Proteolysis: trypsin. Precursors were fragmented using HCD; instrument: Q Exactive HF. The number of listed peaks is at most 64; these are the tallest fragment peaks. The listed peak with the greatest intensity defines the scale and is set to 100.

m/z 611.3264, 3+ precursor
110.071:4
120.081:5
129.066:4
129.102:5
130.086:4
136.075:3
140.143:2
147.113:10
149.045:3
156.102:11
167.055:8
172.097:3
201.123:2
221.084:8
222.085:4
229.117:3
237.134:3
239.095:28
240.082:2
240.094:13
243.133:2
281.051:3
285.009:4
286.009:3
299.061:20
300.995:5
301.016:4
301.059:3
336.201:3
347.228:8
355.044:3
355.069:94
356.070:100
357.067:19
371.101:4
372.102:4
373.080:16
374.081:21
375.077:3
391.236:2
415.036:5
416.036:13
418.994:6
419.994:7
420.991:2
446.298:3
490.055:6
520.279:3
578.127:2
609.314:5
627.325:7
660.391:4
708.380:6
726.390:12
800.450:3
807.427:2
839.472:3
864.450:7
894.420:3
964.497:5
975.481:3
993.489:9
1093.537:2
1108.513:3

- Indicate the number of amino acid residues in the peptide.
  Residues: 16.

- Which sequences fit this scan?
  {"HVVFGSVIEGM(ox)DVVK(lac)K": "90%"}

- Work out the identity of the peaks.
  110.071: H immonium; 120.081: F immonium; 129.102: y1-H2O; 130.086: y1-NH3; 147.113: y1; 237.134: b2; 336.201: b3; 347.228: y2; 446.298: y3; 609.314: b6-H2O; 627.325: b6; 660.391: y5; 708.380: b7-H2O; 726.390: b7; 800.450: y7-CH4SO; 807.427: y6; 839.472: b8; 864.450: y7; 975.481: y8-H2O; 993.489: y8